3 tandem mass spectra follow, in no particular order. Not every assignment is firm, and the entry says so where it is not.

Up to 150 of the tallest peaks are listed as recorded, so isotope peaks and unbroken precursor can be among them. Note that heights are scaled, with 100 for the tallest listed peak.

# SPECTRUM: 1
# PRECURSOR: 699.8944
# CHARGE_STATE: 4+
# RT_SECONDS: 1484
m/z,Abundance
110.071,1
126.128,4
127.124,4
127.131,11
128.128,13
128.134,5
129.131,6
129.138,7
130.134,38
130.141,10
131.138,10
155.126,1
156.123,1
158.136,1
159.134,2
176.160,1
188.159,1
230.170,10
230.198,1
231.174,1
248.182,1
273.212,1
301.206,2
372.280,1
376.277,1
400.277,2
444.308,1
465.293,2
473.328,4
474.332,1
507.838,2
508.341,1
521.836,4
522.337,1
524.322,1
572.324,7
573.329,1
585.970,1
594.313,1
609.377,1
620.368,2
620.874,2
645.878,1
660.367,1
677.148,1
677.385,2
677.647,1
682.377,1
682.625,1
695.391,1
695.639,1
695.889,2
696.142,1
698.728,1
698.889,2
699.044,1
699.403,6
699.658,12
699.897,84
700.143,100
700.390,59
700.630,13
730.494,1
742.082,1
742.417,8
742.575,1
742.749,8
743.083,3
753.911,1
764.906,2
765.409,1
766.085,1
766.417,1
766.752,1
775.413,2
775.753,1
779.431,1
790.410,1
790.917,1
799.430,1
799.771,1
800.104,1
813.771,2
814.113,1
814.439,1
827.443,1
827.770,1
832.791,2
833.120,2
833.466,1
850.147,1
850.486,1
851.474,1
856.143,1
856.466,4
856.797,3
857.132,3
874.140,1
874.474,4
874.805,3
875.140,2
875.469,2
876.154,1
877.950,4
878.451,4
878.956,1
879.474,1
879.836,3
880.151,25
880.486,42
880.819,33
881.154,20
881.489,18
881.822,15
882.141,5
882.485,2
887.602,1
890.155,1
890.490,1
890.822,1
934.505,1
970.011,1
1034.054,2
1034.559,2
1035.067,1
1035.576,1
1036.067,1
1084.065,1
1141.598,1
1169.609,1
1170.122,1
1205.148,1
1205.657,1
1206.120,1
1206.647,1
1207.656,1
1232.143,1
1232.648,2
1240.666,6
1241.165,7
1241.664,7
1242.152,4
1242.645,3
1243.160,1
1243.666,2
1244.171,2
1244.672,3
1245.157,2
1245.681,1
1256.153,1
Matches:
#1 [+229.1629]-AVGDK[+229.1629]LPEC[+57.0215]EAVC[+57.0215]GK[+229.1629]PK[+229.1629] + a sodium ion in place of a proton (+21.982 Da) (site open) [fairly confident]
Assignments:
126.128 tag reporter
127.124 tag reporter
127.131 tag reporter
128.128 tag reporter
128.134 tag reporter
129.131 tag reporter
129.138 tag reporter
130.134 tag reporter
130.141 tag reporter
131.138 tag reporter
230.170 cleaved tag
231.174 cleaved tag iso1
273.212 a1
301.206 b1
372.280 a2
376.277 y1
400.277 b2
444.308 y4^2
465.293 b5^2
473.328 y2
474.332 y2 iso1
521.836 b6^2
522.337 b6^2 iso1
524.322 y5^2
572.324 b4
573.329 b4 iso1
609.377 y7^2
695.391 parent-18^4
695.639 parent-17^4
695.889 parent-17^4 iso1
696.142 parent-17^4 iso2
699.897 parent^4
700.143 parent^4 iso1
700.390 parent^4 iso2
742.417 y13^3
742.749 y13^3 iso1
743.083 y13^3 iso2
764.906 y9^2
765.409 y9^2 iso1
775.413 b15^3
775.753 b15^3 iso1
790.410 b10^2
790.917 b10^2 iso1
799.771 y15^3
800.104 y15^3 iso1
832.791 y16^3
833.120 y16^3 iso1
877.950 y11^2
878.451 y11^2 iso1
878.956 y11^2 iso2
887.602 y4
934.505 y12^2

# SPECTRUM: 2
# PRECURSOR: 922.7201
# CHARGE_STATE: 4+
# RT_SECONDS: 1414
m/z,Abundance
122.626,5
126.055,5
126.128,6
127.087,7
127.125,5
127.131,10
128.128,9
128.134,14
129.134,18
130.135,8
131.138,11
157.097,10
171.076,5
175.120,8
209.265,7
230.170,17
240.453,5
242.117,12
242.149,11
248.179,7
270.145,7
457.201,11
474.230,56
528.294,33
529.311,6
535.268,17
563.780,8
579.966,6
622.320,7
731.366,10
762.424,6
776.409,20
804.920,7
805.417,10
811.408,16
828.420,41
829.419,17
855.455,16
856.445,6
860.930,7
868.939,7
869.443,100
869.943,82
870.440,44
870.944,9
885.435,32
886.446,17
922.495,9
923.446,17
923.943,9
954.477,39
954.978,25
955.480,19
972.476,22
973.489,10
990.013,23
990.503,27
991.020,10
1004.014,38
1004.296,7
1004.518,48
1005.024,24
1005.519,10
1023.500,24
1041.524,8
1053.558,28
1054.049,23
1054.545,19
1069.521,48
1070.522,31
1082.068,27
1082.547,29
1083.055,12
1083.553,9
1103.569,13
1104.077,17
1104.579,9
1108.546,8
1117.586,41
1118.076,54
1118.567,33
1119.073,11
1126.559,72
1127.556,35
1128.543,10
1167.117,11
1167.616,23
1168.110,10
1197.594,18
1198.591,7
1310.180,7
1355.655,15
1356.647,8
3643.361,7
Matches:
#1 [+229.1629]-GPSGP[+15.9949]P[+15.9949]GPDGNK[+229.1629]GEP[+15.9949]GVVGAVGTAGPSGPSGLP[+15.9949]GER [leaning]
Assignments:
126.128 tag reporter
127.125 tag reporter
127.131 tag reporter
128.128 tag reporter
128.134 tag reporter
129.134 tag reporter
130.135 tag reporter
131.138 tag reporter
157.097 int(GV)
171.076 int(GP[+15.9949])
175.120 y1
230.170 cleaved tag
270.145 int(P[+15.9949]GV)
457.201 y4-17
474.230 y4
528.294 b4
535.268 y11^2
563.780 y12^2
731.366 y7
776.409 b12^2
804.920 b13^2
805.417 b13^2 iso1
811.408 b7
828.420 y8
829.419 y8 iso1
860.930 b14-17^2
869.443 b14^2
869.943 b14^2 iso1
870.440 b14^2 iso2
870.944 b14^2 iso3
885.435 y9
886.446 y9 iso1
954.477 b16^2
954.978 b16^2 iso1
955.480 b16^2 iso2
972.476 y10
1004.014 b17^2
1004.518 b17^2 iso1
1005.024 b17^2 iso2
1005.519 b17^2 iso3
1023.500 b9
1053.558 b18^2
1069.521 y11
1070.522 y11 iso1
1082.068 b19^2
1108.546 y12-18
1117.586 b20^2
1126.559 y12
1127.556 y12 iso1
1167.117 b21^2
1167.616 b21^2 iso1
1168.110 b21^2 iso2
1197.594 y13
1198.591 y13 iso1
1310.180 b25^2
1355.655 y15
1356.647 y15 iso1

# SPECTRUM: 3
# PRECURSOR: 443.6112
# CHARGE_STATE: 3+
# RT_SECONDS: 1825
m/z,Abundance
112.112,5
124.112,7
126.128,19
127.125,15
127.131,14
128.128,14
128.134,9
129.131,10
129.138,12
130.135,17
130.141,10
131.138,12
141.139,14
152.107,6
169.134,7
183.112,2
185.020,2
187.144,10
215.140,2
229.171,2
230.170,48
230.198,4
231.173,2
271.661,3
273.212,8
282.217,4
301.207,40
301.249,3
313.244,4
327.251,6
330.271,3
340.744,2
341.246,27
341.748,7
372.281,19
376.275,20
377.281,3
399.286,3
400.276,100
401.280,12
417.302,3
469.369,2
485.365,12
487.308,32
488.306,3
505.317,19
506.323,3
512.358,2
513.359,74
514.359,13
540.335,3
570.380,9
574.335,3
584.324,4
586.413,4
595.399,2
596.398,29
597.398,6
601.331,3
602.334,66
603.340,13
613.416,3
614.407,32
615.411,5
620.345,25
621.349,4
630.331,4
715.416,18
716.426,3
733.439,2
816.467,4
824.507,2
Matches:
#1 [+229.1629]-AVLTID[-18.0106]EK[+229.1629] [fairly confident]
Assignments:
126.128 tag reporter
127.125 tag reporter
127.131 tag reporter
128.128 tag reporter
128.134 tag reporter
129.131 tag reporter
129.138 tag reporter
130.135 tag reporter
130.141 tag reporter
131.138 tag reporter
187.144 int(LT-28)
215.140 int(LT)
230.170 cleaved tag
231.173 cleaved tag iso1
273.212 a1
301.207 b1
372.281 a2
376.275 y1
377.281 y1 iso1
400.276 b2
401.280 b2 iso1
485.365 a3
487.308 y2-18
488.306 y2-18 iso1
505.317 y2
506.323 y2 iso1
513.359 b3
514.359 b3 iso1
584.324 y3-18
586.413 a4
596.398 b4-18
597.398 b4-18 iso1
602.334 y3
603.340 y3 iso1
614.407 b4
615.411 b4 iso1
715.416 y4
716.426 y4 iso1
816.467 y5
824.507 b6

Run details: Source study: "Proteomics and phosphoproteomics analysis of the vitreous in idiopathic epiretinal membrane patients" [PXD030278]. Species: Homo sapiens. Conditions of this sample: material: vitreous humor. Enzyme used for proteolysis: trypsin. MS2 spectra: HCD, acquired on Orbitrap Exploris 480.